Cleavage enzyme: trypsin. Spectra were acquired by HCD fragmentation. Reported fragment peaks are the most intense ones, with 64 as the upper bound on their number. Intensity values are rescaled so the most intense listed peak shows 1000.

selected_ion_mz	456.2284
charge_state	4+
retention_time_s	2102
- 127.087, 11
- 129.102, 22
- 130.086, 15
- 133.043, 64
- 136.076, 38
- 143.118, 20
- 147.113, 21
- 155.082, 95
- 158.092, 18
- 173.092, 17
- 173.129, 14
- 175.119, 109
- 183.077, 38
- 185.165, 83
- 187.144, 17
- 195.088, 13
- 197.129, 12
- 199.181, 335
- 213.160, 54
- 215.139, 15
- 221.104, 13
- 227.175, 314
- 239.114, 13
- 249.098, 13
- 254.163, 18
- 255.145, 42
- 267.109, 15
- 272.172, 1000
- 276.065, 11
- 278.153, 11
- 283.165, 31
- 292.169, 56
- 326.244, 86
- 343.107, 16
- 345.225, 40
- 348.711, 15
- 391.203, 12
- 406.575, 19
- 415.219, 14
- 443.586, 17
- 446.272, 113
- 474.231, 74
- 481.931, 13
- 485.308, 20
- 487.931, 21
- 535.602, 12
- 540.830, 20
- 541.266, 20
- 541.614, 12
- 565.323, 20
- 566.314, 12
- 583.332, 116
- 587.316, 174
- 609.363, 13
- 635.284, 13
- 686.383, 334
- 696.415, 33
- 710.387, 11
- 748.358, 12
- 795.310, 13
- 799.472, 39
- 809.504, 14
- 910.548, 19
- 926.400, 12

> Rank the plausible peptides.
1. EAC[Carbamidomethyl]DEHGITLIHTGLR 99%

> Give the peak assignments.
immonium C(cam) 133.043 | y(1)-NH3 158.092 | a(2) 173.092 | y(1) 175.119 | b(2)-H2O 183.077 | y(5)-H2O(2+) 283.165 | y(5)(2+) 292.169 | b(3)-H2O 343.107 | y(3) 345.225 | y(6)(2+) 348.711 | y(11)(3+) 406.575 | y(4) 446.272 | y(13)(3+) 487.931 | y(10)(2+) 540.830 | y(5)-H2O 565.323 | y(5) 583.332 | y(11)(2+) 609.363 | y(6) 696.415 | y(7) 809.504 | y(8) 910.548

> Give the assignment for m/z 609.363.
m/z 609.363 is assigned as y(11)(2+), that is, the last 11 residues (HGITLIHTGLR), charge 2+.

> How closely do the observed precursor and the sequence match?
Compared with the calculated m/z (456.2283), the error amounts to +0.3 ppm.